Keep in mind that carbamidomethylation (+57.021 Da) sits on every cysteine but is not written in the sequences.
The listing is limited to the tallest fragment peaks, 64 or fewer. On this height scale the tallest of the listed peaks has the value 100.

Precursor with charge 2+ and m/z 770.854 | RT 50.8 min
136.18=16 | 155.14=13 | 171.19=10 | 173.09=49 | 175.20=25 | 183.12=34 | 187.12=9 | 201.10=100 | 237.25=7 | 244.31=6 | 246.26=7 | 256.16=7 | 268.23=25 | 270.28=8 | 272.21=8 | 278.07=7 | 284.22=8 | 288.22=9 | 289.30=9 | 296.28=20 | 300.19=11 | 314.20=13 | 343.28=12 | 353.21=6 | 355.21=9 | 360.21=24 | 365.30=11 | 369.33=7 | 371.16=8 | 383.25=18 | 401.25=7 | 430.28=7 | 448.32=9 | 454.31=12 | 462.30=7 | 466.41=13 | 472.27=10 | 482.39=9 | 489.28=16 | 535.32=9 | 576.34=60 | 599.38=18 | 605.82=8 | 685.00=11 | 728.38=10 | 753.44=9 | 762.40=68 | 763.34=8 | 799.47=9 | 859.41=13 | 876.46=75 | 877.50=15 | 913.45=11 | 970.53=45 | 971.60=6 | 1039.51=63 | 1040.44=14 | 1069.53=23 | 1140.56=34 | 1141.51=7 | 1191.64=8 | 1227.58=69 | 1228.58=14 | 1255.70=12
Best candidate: EAISTYNWSENAR, 0.99
PTMs: none; Elemental formula: C66H97N19O24; Backbone bonds with an ion: 11 of 12; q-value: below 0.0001; Observed mass: 1539.693 Da; Residues whose order the peaks leave open: E1-A2
Ion assignments:
136.18=16 = immonium Y | 155.14=13 = n/a | 171.19=10 = n/a | 173.09=49 = a2 | 175.20=25 = y1 | 183.12=34 = b2-18 | 187.12=9 = n/a | 201.10=100 = b2 | 237.25=7 = n/a | 244.31=6 = n/a | 246.26=7 = y2 | 256.16=7 = n/a | 268.23=25 = n/a | 270.28=8 = n/a | 272.21=8 = n/a | 278.07=7 = n/a | 284.22=8 = n/a | 288.22=9 = n/a | 289.30=9 = n/a | 296.28=20 = b3-18 | 300.19=11 = n/a | 314.20=13 = b3 | 343.28=12 = y3-17 | 353.21=6 = n/a | 355.21=9 = n/a | 360.21=24 = y3 | 365.30=11 = n/a | 369.33=7 = n/a | 371.16=8 = n/a | 383.25=18 = b4-18 | 401.25=7 = b4 | 430.28=7 = n/a | 448.32=9 = n/a | 454.31=12 = n/a | 462.30=7 = n/a | 466.41=13 = n/a | 472.27=10 = y4-17 | 482.39=9 = n/a | 489.28=16 = y4 | 535.32=9 = n/a | 576.34=60 = y5 | 599.38=18 = n/a | 605.82=8 = n/a | 685.00=11 = n/a | 728.38=10 = n/a | 753.44=9 = n/a | 762.40=68 = y6 | 763.34=8 = y6 M+1 | 799.47=9 = n/a | 859.41=13 = y7-17 | 876.46=75 = y7 | 877.50=15 = y7 M+1 | 913.45=11 = n/a | 970.53=45 = n/a | 971.60=6 = n/a | 1039.51=63 = y8 | 1040.44=14 = y8 M+1 | 1069.53=23 = n/a | 1140.56=34 = y9 | 1141.51=7 = y9 M+1 | 1191.64=8 = n/a | 1227.58=69 = y10 | 1228.58=14 = y10 M+1 | 1255.70=12 = n/a

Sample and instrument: Sample details: organism: Salmonella enterica serovar Typhimurium; material: cells; medium: M9CA medium with glucose. Enzyme: trypsin. Run on Orbitrap Fusion Lumos. MS2 resolution: low (0.5 m/z tolerance).